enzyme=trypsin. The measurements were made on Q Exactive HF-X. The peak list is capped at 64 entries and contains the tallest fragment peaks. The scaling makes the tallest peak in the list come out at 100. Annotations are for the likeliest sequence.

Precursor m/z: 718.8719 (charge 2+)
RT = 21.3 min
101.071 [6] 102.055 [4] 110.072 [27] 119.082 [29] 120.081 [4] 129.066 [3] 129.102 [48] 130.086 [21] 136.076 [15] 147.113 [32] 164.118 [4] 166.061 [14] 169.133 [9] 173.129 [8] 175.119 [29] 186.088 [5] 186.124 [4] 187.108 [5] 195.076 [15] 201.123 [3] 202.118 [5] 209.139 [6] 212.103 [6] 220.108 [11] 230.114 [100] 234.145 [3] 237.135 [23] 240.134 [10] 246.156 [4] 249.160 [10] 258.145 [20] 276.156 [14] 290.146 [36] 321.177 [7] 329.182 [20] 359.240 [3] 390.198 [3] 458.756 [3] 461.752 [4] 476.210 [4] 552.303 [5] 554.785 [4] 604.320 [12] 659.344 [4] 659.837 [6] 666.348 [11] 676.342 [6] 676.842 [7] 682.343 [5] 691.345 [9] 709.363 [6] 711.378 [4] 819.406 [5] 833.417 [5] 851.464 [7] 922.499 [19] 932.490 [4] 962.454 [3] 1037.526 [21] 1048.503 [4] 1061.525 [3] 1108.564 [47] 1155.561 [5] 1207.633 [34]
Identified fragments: 147.113 is y1, 276.156 is y2, 552.303 is y4, 666.348 is y5, 851.464 is y6, 922.499 is y7, 461.752 is y7^2, 1037.526 is y8, 1108.564 is y9, 554.785 is y9^2, 1207.633 is y10, 604.320 is y10^2, 230.114 is b2, 329.182 is b3, 1048.503 is b9, 129.102 is y1-H2O, 130.086 is y1-NH3, 258.145 is y2-H2O, 659.344 is y11-H2O^2, 659.837 is y11-NH3^2, 212.103 is b2-H2O, 202.118 is a2, 101.071 is immonium Q, 102.055 is immonium E, 136.076 is immonium Y
ID: TQVADAK(+57.02)NYIEK
How sure: 90%
Intensity explained: 57% | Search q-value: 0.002 | Measured neutral mass: 1435.729 Da